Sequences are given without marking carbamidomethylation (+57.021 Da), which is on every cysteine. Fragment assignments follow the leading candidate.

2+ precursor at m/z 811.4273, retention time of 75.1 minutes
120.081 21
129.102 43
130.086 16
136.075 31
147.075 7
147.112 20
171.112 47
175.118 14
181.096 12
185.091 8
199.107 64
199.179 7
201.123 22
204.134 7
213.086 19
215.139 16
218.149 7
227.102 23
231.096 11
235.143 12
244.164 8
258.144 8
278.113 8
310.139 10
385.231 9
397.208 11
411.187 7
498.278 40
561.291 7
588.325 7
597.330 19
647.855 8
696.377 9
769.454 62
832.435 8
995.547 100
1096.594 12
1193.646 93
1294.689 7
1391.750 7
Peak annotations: 995.547 y9, 1193.646 y11, 199.107 internal-TP, 769.454 y7, 171.112 internal-TP-CO, 498.278 y9++, 227.102 internal-PQ(+0.98), 597.330 y11++, 213.086 b2-H2O, 175.118 y1, 1096.594 y10, 181.096 internal-TP-H2O, 397.208 internal-TPTP, 231.096 b2, 310.139 b3-H2O, 696.377 y13++, 385.231 y7++, 647.855 y12++, 588.325 y11-H2O++, 1294.689 y12, 1391.750 y13, 411.187 b4-H2O
Proposed sequence: ETPTPTPQ(+0.98)PGEVLVR
Match confidence: 98%
Lower-ranked matches: nothing close
Modified residues: deamidation on Q8
Calculated monoisotopic mass: 1620.8359 Da
Matched intensity: 70%
Order not shown by the fragments: E1-T2, P7-Q8, P9-V14

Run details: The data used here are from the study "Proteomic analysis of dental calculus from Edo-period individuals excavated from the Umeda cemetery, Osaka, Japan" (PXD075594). Sample conditions: organism: Homo sapiens; material: dental calculus (archaeological). Enzyme used for proteolysis: trypsin. The peptide ions were fragmented by HCD; the mass spectrometer was Q Exactive Plus.